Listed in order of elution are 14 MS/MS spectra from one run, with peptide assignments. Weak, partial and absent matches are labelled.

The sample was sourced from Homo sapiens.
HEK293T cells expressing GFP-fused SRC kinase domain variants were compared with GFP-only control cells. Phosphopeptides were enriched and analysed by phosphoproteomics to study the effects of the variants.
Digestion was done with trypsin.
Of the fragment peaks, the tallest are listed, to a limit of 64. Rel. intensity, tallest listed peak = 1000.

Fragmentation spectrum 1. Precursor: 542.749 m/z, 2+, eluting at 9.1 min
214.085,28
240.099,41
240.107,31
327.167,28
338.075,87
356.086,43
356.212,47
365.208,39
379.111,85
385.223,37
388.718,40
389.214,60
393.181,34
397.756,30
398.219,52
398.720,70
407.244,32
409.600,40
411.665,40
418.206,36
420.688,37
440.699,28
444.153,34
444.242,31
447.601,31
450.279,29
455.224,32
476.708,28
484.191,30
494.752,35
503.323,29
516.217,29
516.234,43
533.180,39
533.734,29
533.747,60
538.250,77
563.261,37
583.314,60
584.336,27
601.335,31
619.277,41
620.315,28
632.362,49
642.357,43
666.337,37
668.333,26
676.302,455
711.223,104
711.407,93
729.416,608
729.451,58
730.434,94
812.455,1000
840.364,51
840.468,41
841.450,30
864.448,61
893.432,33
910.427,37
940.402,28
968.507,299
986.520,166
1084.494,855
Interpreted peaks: 503.323 -> y4 | 632.362 -> y5 | 729.416 -> y6 | 365.208 -> y6^2 | 910.427 -> y7 | 356.086 -> b3 | 711.223 -> b6 | 711.407 -> y6-H2O | 812.455 -> y7-H3PO4 | 338.075 -> b3-H2O | 533.747 -> p-H2O^2 | 1084.494 -> p
Possible sequences:
* SST[Phospho]PEEVKK (90%)
* S[Phospho]STPEEVKK (5%)
Same sequence; the site is what is uncertain.
Matched intensity: 51%; Measured neutral mass: 1083.483 Da

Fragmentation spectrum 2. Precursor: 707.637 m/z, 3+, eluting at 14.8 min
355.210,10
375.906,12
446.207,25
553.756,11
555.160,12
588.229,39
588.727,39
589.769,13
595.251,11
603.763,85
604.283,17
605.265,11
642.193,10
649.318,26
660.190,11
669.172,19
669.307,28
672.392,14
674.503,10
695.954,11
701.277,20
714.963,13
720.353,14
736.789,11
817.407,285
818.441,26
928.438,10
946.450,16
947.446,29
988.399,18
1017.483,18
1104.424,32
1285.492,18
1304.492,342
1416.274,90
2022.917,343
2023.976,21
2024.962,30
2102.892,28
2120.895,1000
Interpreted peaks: 649.318 -> y6 | 720.353 -> y7 | 817.407 -> y8 | 946.450 -> y9 | 1017.483 -> y10 | 588.229 -> b9^2 | 1304.492 -> b10 | 701.277 -> b11^2 | 736.789 -> b12^2 | 928.438 -> y9-H2O | 446.207 -> b7-H3PO4^2 | 603.763 -> b10-H3PO4^2 | 2120.895 -> p | 588.727 -> b9^2 M+1
Possible sequences:
* KRS[Phospho]ELS[Phospho]QDAEPAGSQETK (90%)
Matched intensity: 69%; Measured neutral mass: 2119.889 Da

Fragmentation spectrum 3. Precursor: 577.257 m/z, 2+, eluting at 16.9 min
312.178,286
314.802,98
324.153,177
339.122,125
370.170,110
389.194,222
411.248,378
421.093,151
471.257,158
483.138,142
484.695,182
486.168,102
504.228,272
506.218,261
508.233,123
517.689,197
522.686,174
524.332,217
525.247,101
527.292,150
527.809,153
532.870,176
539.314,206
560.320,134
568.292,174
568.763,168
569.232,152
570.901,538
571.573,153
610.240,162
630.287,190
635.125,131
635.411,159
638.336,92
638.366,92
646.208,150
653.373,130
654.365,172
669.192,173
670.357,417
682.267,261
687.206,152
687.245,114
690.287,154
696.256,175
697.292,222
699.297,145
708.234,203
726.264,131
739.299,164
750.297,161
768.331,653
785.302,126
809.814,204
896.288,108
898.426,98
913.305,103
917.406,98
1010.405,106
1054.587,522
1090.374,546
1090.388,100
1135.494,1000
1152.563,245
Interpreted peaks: 312.178 -> y2 | 411.248 -> y3 | 524.332 -> y4 | 653.373 -> y5 | 504.228 -> y7-NH3^2
Possible sequences:
* EQY[Phospho]ELVHR (90%)
Matched intensity: 10%; Measured neutral mass: 1152.499 Da

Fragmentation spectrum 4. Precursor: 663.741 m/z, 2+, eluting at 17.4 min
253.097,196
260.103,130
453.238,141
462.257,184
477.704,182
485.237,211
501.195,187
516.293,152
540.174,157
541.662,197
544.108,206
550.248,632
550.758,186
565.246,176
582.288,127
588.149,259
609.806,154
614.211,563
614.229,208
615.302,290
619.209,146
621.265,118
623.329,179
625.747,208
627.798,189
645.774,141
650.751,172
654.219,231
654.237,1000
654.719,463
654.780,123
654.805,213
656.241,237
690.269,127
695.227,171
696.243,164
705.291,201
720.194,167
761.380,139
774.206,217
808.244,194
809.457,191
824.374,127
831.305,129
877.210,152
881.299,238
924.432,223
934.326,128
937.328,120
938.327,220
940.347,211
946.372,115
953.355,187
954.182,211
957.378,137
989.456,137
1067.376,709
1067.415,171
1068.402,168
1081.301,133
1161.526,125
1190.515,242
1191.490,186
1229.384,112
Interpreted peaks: 462.257 -> y4 | 705.291 -> y5 | 1067.376 -> y8 | 614.211 -> y9^2 | 260.103 -> b2 | 934.326 -> y7-H2O
Possible sequences:
* VC[Carbamidomethyl]DSC[Carbamidomethyl]Y[Phospho]DSIK (85%)
Matched intensity: 14%; Measured neutral mass: 1325.467 Da

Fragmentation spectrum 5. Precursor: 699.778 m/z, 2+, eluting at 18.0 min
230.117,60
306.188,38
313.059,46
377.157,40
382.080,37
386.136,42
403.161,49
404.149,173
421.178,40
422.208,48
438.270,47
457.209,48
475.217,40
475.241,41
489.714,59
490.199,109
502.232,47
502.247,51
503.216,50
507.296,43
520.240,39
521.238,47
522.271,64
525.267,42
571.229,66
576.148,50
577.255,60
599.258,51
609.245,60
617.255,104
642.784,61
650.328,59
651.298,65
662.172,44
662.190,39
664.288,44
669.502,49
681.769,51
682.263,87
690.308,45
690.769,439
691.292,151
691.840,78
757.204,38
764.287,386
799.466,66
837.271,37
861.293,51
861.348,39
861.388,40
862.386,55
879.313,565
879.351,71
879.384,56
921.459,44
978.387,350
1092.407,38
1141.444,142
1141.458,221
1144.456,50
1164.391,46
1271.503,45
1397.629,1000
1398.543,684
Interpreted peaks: 764.287 -> y6 | 879.313 -> y7 | 978.387 -> y8 | 1141.444 -> y9 | 571.229 -> y9^2 | 520.240 -> b4 | 403.161 -> b3-H2O | 404.149 -> b3-NH3 | 502.232 -> b4-H2O | 503.216 -> b4-NH3 | 617.255 -> b5-H2O | 690.769 -> p-H2O^2 | 1398.543 -> p
Possible sequences:
* QEYVDY[Phospho]SESAK (90%)
Matched intensity: 45%; Measured neutral mass: 1397.541 Da

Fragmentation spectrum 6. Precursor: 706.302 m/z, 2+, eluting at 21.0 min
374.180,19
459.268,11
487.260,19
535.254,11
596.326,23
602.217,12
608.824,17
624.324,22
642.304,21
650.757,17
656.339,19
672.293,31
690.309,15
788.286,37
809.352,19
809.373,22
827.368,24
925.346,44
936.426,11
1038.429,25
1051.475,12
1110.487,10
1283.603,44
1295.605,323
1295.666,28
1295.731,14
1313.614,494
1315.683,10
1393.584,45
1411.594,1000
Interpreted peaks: 602.217 -> y6 | 788.286 -> y8 | 925.346 -> y9 | 1038.429 -> y10 | 374.180 -> b3 | 487.260 -> b4 | 624.324 -> b5 | 690.309 -> y8-H3PO4 | 827.368 -> y9-H3PO4 | 535.254 -> y11-H3PO4^2 | 936.426 -> b9-H3PO4 | 1110.487 -> b11-H3PO4 | 459.268 -> a4 | 596.326 -> a5 | 1411.594 -> p
Possible sequences:
* LMELHGEGS[Phospho]SSGK (35%)
* LMELHGEGSSS[Phospho]GK (30%)
* LMELHGEGSS[Phospho]SGK (25%)
Same sequence; the site is what is uncertain.
Measured neutral mass: 1410.589 Da

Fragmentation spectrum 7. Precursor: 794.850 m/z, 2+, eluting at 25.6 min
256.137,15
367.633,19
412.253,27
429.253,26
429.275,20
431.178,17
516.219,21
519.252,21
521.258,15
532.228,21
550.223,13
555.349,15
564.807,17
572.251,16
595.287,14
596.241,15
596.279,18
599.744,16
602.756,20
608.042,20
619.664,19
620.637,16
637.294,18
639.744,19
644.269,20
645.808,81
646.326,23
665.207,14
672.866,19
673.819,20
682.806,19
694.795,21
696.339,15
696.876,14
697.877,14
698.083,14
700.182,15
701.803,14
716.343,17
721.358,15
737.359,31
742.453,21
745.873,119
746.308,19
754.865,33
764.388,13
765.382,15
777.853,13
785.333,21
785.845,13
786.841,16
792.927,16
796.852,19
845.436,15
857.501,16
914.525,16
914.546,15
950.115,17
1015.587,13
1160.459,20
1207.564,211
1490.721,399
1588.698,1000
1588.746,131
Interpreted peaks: 429.253 -> y4 | 1207.564 -> y10 | 694.795 -> y11^2 | 550.223 -> b5 | 1160.459 -> b9 | 595.287 -> y10-H2O^2 | 645.808 -> y11-H3PO4^2 | 745.873 -> p-H3PO4^2 | 785.845 -> p-H2O^2 | 1588.698 -> p
Possible sequences:
* SLT[Phospho]PALC[Carbamidomethyl]RT[Phospho]PANK (90%)
Matched intensity: 51%; Measured neutral mass: 1587.685 Da

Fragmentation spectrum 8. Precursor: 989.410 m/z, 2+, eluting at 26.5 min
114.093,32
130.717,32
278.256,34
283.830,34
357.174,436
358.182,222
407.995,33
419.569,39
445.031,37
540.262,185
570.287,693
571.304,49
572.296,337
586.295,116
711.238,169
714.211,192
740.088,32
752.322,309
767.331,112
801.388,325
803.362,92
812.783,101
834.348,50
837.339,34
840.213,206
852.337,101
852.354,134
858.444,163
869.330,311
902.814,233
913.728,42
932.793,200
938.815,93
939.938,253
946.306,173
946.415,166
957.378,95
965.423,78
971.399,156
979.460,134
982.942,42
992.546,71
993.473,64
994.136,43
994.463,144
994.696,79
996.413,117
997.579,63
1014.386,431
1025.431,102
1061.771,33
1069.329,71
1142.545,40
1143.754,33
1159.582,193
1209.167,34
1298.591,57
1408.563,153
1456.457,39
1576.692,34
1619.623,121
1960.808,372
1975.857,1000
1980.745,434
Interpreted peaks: 570.287 -> y5 | 957.378 -> y8 | 1014.386 -> y9 | 357.174 -> b3 | 1619.623 -> b14 | 852.337 -> y7-H2O | 946.415 -> b8-H2O
Possible sequences:
* LQDLDTDYGSGY[Phospho]PNDPK (85%)
Matched intensity: 20%; Measured neutral mass: 1976.805 Da

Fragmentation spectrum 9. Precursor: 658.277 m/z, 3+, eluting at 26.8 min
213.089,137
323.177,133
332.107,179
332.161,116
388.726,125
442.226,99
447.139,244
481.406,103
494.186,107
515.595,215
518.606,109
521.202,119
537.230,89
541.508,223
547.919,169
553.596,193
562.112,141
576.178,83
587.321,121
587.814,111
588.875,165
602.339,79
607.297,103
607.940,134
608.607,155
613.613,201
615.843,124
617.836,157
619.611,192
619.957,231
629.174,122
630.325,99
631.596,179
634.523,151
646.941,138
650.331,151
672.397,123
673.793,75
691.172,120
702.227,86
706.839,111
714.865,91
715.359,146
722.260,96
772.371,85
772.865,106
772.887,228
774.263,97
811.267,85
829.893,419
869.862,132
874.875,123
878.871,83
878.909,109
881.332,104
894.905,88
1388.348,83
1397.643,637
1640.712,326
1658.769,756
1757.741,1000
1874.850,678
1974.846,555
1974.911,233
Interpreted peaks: 587.321 -> y10^2 | 1397.643 -> y12 | 878.871 -> y15^2 | 332.107 -> b3 | 447.139 -> b4 | 576.178 -> b5 | 650.331 -> y12-H3PO4^2 | 714.865 -> y13-H3PO4^2 | 772.371 -> y14-H3PO4^2 | 1658.769 -> y15-H3PO4 | 829.893 -> y15-H3PO4^2 | 869.862 -> y15-H2O^2 | 702.227 -> b7-H3PO4
Possible sequences:
* SEDDES[Phospho]GAGELTREELR (80%)
* SEDDESGAGELT[Phospho]REELR (5%)
Same sequence; the site is what is uncertain.
Measured neutral mass: 1971.809 Da

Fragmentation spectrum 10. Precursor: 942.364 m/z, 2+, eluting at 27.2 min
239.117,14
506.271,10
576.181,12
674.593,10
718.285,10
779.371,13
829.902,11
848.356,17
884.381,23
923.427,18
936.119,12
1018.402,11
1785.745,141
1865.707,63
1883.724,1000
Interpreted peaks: 506.271 -> y4 | 779.371 -> y7 | 923.427 -> y9 | 239.117 -> b2 | 576.181 -> b5-H3PO4 | 1883.724 -> p
Possible sequences:
* THS[Phospho]TS[Phospho]SSLGSGESPFSR (25%)
* THS[Phospho]TSSS[Phospho]LGSGESPFSR (10%)
* THST[Phospho]S[Phospho]SSLGSGESPFSR (10%)
* THS[Phospho]T[Phospho]SSSLGSGESPFSR (10%)
Same sequence; the site is what is uncertain.
Measured neutral mass: 1882.713 Da

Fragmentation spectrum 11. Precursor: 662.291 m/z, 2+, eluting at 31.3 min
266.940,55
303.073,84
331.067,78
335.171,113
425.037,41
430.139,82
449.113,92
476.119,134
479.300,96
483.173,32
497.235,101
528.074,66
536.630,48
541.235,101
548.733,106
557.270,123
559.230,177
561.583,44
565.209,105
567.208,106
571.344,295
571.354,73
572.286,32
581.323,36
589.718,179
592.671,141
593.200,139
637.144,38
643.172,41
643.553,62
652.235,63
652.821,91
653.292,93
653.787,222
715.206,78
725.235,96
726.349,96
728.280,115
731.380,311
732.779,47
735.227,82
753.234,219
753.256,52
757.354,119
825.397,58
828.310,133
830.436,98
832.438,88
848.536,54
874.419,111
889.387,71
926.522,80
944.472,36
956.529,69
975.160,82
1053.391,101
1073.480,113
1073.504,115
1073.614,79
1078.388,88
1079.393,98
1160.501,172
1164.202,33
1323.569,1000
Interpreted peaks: 571.344 -> y5 | 731.380 -> y6 | 830.436 -> y7 | 1073.480 -> y8 | 1160.501 -> y9 | 593.200 -> b4 | 753.234 -> b5 | 1078.388 -> b8 | 476.119 -> b3-H2O | 735.227 -> b5-H2O | 565.209 -> a4 | 725.235 -> a5 | 653.292 -> p-H2O^2 | 653.787 -> p-NH3^2 | 1323.569 -> p | 430.139 -> internal SY[Phospho]V | 1079.393 -> b8 M+1
Possible sequences:
* YSY[Phospho]VC[Carbamidomethyl]PDLVK (90%)
* Y[Phospho]SYVC[Carbamidomethyl]PDLVK (10%)
Same sequence; the site is what is uncertain.
Matched intensity: 47%; Measured neutral mass: 1322.567 Da

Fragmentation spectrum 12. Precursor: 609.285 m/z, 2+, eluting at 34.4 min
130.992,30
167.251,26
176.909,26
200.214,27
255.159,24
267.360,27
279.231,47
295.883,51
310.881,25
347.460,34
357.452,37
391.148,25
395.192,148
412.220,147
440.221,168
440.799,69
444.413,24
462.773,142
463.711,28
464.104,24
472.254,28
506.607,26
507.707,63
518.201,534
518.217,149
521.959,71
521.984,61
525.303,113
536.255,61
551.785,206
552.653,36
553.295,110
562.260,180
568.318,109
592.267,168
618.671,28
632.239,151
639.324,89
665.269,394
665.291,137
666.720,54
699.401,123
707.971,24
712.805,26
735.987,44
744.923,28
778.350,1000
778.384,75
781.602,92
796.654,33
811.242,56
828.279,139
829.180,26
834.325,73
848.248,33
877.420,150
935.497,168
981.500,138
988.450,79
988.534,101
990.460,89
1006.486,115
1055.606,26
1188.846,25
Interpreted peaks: 518.201 -> y4 | 665.269 -> y5 | 778.350 -> y6 | 877.420 -> y7 | 440.221 -> b4 | 553.295 -> b5 | 988.450 -> y8-NH3 | 412.220 -> a4 | 525.303 -> a5
Possible sequences:
* DPQVLFAGY[Phospho]K (90%)
Matched intensity: 41%; Measured neutral mass: 1216.555 Da

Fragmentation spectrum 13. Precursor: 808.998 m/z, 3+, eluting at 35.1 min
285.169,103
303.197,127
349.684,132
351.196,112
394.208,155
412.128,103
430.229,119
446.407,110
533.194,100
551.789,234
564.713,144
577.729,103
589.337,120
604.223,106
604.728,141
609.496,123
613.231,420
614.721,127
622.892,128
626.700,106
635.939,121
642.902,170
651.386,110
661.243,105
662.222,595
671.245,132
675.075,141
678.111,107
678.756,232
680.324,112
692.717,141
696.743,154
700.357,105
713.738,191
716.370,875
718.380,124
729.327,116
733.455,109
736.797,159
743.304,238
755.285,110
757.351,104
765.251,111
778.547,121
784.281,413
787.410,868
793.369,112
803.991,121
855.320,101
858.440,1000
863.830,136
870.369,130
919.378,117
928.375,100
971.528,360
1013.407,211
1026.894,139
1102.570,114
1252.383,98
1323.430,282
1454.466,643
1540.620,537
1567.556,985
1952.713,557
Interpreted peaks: 716.370 -> y6 | 787.410 -> y7 | 394.208 -> y7^2 | 858.440 -> y8 | 971.528 -> y9 | 1102.570 -> y10 | 551.789 -> y10^2 | 1252.383 -> b10 | 626.700 -> b10^2 | 1323.430 -> b11 | 662.222 -> b11^2 | 1454.466 -> b12 | 1567.556 -> b13 | 784.281 -> b13^2 | 855.320 -> b15^2 | 1952.713 -> b17 | 285.169 -> y2-H2O | 349.684 -> y6-H2O^2 | 613.231 -> b11-H3PO4^2 | 678.756 -> b12-H3PO4^2 | 1540.620 -> b14-H3PO4 | 412.128 -> internal PY[Phospho]A
Possible sequences:
* ADRDESS[Phospho]PY[Phospho]AAMLAAQDVAQR (60%)
* ADRDES[Phospho]SPY[Phospho]AAMLAAQDVAQR (20%)
* ADRDES[Phospho]S[Phospho]PYAAMLAAQDVAQR (10%)
Same sequence; the site is what is uncertain.
Measured neutral mass: 2423.972 Da

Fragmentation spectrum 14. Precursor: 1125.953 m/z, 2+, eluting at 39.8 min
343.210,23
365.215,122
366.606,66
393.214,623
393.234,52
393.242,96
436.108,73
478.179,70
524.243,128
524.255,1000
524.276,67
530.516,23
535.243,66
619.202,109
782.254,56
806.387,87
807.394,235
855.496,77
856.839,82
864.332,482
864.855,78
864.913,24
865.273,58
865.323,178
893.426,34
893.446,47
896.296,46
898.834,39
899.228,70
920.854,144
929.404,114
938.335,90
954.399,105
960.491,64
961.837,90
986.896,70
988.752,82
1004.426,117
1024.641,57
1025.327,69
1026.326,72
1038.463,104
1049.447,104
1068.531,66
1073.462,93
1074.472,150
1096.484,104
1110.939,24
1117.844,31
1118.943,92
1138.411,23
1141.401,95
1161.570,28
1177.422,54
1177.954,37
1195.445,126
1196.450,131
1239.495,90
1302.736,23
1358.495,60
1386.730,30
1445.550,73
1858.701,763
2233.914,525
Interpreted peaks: 896.296 -> y7 | 1025.327 -> y8 | 1138.411 -> y9 | 1195.445 -> y10 | 1358.495 -> y11 | 1445.550 -> y12 | 864.332 -> y15^2 | 1858.701 -> y16 | 393.214 -> b4 | 524.255 -> b5 | 806.387 -> b8 | 893.426 -> b9 | 619.202 -> y4-H2O | 1177.422 -> y10-H2O | 920.854 -> y16-H2O^2 | 1038.463 -> b10-H2O | 1096.484 -> b11-NH3 | 1026.326 -> y8 M+1 | 1196.450 -> y10 M+1
Possible sequences:
* [Gln->pyro-Glu]-QPAIMPGQSYGLEDGSC[Carbamidomethyl]SY[Phospho]K (85%)
Matched intensity: 51%; Measured neutral mass: 2249.891 Da